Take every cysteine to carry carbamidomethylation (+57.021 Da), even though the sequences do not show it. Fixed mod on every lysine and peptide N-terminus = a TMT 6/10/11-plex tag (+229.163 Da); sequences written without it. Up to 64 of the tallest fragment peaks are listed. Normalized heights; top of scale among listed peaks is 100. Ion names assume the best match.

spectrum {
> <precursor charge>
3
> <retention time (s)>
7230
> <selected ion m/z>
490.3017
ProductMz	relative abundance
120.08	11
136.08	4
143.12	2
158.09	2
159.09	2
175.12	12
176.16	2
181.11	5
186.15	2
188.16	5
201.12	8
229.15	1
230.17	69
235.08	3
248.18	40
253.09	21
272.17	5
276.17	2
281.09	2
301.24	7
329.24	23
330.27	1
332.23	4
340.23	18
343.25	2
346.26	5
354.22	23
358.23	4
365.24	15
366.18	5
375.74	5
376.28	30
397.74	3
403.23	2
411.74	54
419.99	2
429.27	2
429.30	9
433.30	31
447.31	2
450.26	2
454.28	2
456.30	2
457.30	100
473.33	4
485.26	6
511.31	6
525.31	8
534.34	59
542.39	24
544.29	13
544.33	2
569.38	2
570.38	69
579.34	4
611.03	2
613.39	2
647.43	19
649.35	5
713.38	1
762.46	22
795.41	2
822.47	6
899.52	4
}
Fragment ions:
376.28,y1
433.30,y2
534.34,y3
647.43,y4
762.46,y5
899.52,y6
450.26,y6²⁺
329.24,b1
457.30,b2
570.38,b3
354.22,b4²⁺
822.47,b5
411.74,b5²⁺
403.23,b5-NH3²⁺
301.24,a1
429.30,a2
542.39,a3
253.09,HD internal
366.18,IHD internal
230.17,whole tag
Match: VQIHDITGK
Certainty: 0.99
Chemical formula: C60[13C]8H115N15[15N]2O18
Matched intensity: 72%
Peptide ends: one end was not made by the enzyme
Order not shown by the fragments: none

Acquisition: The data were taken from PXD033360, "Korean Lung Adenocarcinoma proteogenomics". Source organism: Homo sapiens. Conditions of this sample: material: lung tissue; clinical group: never-smoker lung adenocarcinoma without EGFR or ALK alteration; extract: tryptic peptides, high-pH reversed-phase fraction, global proteome; fraction: 9. Protein cleavage by trypsin. Peptides were fragmented with HCD and the spectra were recorded on Q Exactive.